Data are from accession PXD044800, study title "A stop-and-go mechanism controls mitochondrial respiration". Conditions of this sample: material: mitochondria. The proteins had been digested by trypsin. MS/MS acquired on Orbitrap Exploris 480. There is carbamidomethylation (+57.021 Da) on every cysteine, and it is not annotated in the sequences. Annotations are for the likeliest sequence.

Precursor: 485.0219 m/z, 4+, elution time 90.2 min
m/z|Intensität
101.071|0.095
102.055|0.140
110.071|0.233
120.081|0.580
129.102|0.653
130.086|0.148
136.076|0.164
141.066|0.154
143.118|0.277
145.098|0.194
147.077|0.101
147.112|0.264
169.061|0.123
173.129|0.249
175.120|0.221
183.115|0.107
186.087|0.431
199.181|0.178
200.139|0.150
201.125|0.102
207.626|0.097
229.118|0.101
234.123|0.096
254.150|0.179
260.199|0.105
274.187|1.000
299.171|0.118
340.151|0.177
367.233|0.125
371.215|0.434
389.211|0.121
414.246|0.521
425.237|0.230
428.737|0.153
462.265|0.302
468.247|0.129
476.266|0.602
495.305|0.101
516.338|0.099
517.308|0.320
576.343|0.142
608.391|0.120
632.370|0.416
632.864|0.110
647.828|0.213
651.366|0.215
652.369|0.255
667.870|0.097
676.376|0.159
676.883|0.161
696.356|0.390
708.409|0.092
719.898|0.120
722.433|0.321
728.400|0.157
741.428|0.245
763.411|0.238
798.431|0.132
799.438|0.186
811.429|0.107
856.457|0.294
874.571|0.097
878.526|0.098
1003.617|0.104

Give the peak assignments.
Imm-E at 102.055 | Imm-F at 120.081 | y1-H2O at 129.102 | y1-NH3 at 130.086 | y1 at 147.112 | b2-NH3 at 169.061 | b2 at 186.087 | y2 at 260.199 | b3 at 299.171 | y11²⁺ at 632.864 | y12-NH3²⁺ at 667.870 | y12²⁺ at 676.376 | y12²⁺ isotope at 676.883 | y13²⁺ at 719.898 | y14²⁺ at 763.411 | y15-NH3²⁺ at 811.429 | y8 at 874.571 | y9 at 1003.617

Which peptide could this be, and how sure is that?
ANLLSSSNFEATKKSVLK (confidence 99%)

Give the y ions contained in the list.
y1, y2, y8, y9, y11, y12, y13 and y14.

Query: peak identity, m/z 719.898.
The peak at m/z 719.898 is the ion y13²⁺, which here means the last 13 residues (SSNFEATKKSVLK), charge 2+.

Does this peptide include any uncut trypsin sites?
Missed after K13 and K14; count 2.